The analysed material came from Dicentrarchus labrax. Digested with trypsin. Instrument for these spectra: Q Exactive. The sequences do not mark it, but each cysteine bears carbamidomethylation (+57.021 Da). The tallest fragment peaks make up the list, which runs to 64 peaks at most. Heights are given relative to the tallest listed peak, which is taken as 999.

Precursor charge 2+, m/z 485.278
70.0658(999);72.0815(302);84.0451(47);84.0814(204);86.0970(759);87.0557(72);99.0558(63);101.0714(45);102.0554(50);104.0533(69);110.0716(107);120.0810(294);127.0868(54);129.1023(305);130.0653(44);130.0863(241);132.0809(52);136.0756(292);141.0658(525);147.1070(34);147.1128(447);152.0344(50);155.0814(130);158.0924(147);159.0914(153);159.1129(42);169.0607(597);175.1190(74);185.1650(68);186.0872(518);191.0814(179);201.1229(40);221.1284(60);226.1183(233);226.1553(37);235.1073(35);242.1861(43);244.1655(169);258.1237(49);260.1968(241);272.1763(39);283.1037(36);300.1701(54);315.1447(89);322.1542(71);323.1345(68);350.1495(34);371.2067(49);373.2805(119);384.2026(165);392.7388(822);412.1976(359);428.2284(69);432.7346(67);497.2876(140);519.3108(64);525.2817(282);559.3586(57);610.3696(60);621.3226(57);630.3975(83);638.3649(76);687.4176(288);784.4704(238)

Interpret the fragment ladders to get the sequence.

Precursor at m/z 485.278 and 2+, hence neutral mass 968.541 Da.

Start at 19.018 (water plus a proton) and follow the y series from the C-terminus:
y1 147.1128: +128.0950 = K
y2 260.1968: +113.0840 = L/I
y3 373.2805: +113.0837 = L/I
y4 559.3586: +186.0781 = W
y5 630.3975: +71.0389 = A
y6 687.4176: +57.0201 = G
y7 784.4704: +97.0528 = P
Going from the last y ion to the whole peptide (MH+): 185.08 = a gap (could be A + N, or G + Q, in either order)

That gives [gap 185.08]PGAWLLK; these steps do not settle the rest. L stands for leucine or isoleucine, which have the same mass.

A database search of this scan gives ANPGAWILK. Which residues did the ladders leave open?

185.08: AN, 185.080 by calculation
Its calculated mass is 968.544 Da, and the precursor gives 968.541.

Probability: 99%
Explained peaks: imm P 70.07; y7++ 392.74; imm L/I 86.10; b2-NH3 169.06; b2 186.09; y1 147.11; internal PGAW 412.20; y1-H2O 129.10; y6 687.42; internal PGAWI 525.28; y1-NH3 130.09; y2 260.20; y7 784.47; internal PGA 226.12; imm K-NH3 84.08; imm W 159.09; a2 158.09; internal PG 155.08; y3 373.28; internal GAW 315.14; y5 630.40; internal PGAWIL 638.36; imm N 87.06; b4-H2O 322.15; internal GAWI 428.23; b4-NH3 323.13; y4 559.36; internal WI 300.17; internal PG-CO 127.09; internal AW 258.12; internal AWI 371.21; y2-H2O 242.19; internal WI-CO 272.18